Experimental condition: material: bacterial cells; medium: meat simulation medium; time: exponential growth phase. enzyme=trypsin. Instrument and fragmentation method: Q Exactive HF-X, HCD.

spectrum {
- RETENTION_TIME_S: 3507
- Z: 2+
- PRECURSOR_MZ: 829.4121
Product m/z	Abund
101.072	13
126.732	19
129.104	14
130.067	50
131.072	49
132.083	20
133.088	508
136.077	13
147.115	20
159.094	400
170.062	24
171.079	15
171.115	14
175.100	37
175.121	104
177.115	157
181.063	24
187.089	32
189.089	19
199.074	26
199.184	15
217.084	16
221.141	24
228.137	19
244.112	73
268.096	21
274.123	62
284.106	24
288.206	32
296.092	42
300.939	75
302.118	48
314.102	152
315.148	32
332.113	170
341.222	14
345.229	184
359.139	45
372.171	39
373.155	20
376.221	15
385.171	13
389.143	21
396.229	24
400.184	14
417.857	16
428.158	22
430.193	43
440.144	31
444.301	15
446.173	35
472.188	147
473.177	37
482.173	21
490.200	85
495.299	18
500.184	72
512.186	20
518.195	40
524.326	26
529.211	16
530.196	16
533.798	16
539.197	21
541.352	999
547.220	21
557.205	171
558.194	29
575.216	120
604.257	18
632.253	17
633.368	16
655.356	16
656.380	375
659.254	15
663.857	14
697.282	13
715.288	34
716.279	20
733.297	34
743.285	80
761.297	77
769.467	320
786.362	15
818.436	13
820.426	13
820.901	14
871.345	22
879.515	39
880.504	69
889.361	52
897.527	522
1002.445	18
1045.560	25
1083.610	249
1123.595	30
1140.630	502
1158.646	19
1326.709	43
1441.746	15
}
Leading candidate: ESDWGWQIDPVGLR, probability 99%
Modifications: none
Formula: C75H108N20O23
Calculated mass: 1656.7896 Da
Mass error: +12.1 ppm
Explained intensity: 73%
Bonds covered: 12 of 13
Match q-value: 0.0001
Neutral mass: 1656.810 Da
Order taken from the database: E1-S2
Labelled peaks:
ion	m/z
y1	175.12
y2	288.21
y3	345.23
y4	444.30
y5	541.35
y6	656.38
y7	769.47
y8	897.53
y9	1083.61
y10	1140.63
y11	1326.71
y11++	663.86
y12	1441.75
b2	217.08
b3	332.11
b4	518.20
b5	575.22
b6	761.30
b7	889.36
b8	1002.45
y5-NH3	524.33
y8-H2O	879.52
y8-NH3	880.50
y9-NH3++	533.80
y10-NH3	1123.60
b2-H2O	199.07
b3-H2O	314.10
b4-H2O	500.18
b5-H2O	557.21
b6-H2O	743.29
b7-H2O	871.35
a2	189.09
a4	490.20
a5	547.22
prec-NH3++	820.90
WG internal	244.11
DW-CO internal	274.12
DW internal	302.12
WQ internal	315.15
DWG internal	359.14
GWQ internal	372.17
WGW internal	430.19
SDWG internal	446.17
Imm-Q	101.07
Imm-W	159.09
Likely also present: VADNVINLAEEITQK (2+, m/z 828.96): y1 147.12, b2 171.12, y3 376.22, b4 400.18, y7 818.44, y9 1045.56, y10 1158.65